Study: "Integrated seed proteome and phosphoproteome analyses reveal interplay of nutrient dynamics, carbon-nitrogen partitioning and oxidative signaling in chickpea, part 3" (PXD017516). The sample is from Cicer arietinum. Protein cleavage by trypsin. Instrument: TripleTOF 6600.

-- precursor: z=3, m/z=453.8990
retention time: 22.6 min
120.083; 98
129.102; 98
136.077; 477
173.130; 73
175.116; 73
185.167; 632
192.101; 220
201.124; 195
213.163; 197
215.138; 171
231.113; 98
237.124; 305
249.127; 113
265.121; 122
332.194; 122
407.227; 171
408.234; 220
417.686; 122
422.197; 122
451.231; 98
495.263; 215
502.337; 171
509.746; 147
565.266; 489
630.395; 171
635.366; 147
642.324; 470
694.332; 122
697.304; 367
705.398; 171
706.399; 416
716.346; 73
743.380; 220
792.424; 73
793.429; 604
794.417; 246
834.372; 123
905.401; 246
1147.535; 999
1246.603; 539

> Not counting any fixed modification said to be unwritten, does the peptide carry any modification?
The answer is no.

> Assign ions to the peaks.
175.116: y1 +R, 697.304: y5, 834.372: y6 +H, 417.686: y6++, 905.401: y7 +A, 509.746: y8++ +I, 1147.535: y9 +E, 1246.603: y10 +V, 213.163: b2 +IV, 332.194: b6++, 565.266: y9-H2O++, 185.167: a2, 451.231: EIAH internal, 136.077: Y immonium

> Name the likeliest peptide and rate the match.
* IVEIAHYNMNR 99%

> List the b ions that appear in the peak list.
b2 and b6.

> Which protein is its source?
Brefeldin A-inhibited guanine nucleotide-exchange protein 2 (LOC101501453, A0A1S2XPV0), residues 1120 to 1130 (other genes whose proteins hold it: 1).

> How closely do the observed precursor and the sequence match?
m/z calculated: 453.8994. Resulting error: -1.0 ppm.

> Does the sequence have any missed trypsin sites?
Missed cleavages: none.